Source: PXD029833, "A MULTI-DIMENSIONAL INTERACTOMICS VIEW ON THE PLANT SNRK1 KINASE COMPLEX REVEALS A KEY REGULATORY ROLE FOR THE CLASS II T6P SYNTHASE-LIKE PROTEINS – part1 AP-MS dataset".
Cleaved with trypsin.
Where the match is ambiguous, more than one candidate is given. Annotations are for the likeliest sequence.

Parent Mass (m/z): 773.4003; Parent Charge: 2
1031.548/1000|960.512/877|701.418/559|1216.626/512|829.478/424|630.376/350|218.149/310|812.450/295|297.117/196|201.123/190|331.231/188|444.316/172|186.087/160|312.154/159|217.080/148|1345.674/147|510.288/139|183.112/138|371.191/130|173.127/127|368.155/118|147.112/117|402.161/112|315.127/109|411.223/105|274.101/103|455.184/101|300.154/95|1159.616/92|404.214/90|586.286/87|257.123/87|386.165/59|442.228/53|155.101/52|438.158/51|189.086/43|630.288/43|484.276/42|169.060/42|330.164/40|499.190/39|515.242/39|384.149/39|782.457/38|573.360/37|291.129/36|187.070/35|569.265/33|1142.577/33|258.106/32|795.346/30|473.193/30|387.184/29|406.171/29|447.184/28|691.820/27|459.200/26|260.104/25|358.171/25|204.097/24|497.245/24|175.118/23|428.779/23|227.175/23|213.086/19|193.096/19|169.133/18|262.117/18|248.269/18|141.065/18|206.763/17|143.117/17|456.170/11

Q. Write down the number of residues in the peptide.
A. 15 residues in total.

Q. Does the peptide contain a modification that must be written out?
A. Negative.

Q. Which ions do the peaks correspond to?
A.
y_1 147.112
y_2 218.149
y_3 331.231
y_4 444.316
y_5 573.360
y_6 630.376
y_7 701.418
y_8 829.478
y_9 960.512
y_10 1031.548
y_11 1159.616
y_12 1216.626
y_13 1345.674
b_2 201.123
b_3 330.164
b_4 387.184
b_5 515.242
b_6 586.286
y_8-17 812.450
y_11-17 1142.577
b_2-18 183.112
b_3-18 312.154
a_2 173.127
EG-18 internal 169.060
GQ internal 186.087
EG internal 187.070
SE-28 internal 189.086
SE internal 217.080
LI internal 227.175
GQA internal 257.123
AGE internal 258.106
MQ internal 260.104
SEG internal 274.101
EGQ-18 internal 297.117
GEL internal 300.154
EGQ internal 315.127
AGEL internal 371.191
EGQA internal 386.165
SEGQ internal 402.161
QAMQ internal 459.200

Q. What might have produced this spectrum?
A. LSEGQAMQAGELIAK
Estimated probability: 0.99
Close rivals: none in contention